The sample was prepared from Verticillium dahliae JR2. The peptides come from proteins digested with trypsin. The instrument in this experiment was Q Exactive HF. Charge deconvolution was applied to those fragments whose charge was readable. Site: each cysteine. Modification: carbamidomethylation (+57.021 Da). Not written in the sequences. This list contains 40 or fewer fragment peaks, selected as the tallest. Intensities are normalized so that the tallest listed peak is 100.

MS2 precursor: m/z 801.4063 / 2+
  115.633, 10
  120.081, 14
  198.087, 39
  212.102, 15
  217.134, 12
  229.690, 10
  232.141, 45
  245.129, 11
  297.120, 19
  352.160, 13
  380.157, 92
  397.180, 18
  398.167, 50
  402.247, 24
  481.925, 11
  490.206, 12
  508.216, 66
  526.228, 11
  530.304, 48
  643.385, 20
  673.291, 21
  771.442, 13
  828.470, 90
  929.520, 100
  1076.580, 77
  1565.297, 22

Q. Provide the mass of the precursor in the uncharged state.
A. Multiplying (m/z − 1.00728) by 2 gives a neutral mass of 1600.798 Da.

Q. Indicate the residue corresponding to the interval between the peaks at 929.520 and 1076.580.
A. A difference of 147.060 is observed; it matches phenylalanine (F), residue mass 147.068.

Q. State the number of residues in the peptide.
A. Number of residues: 18.

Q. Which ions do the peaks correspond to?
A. y2 +RG = 232.141, y4 +AV = 402.247, y6 +GA = 530.304, y7 +L = 643.385, y9 +GA = 771.442, y10 +G = 828.470, y11 +T = 929.520, y12 +F = 1076.580, b4 = 297.120, b5 +T = 398.167, b6 +Q = 526.228, b7 +F = 673.291, b5-H2O = 380.157, b6-H2O = 508.216, a3 = 212.102, immonium F = 120.081

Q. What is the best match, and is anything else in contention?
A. (pyro)-QAGGTQFTGGALGAAVRG
Confidence: very high
Other candidates: none in contention

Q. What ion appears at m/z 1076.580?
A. The ion observed at m/z 1076.580 is y12. It represents the last 12 residues (FTGGALGAAVRG), charge 1+.

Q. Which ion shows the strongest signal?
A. The signal at m/z 929.520 is annotated y11: the last 11 residues (TGGALGAAVRG), charge 1+.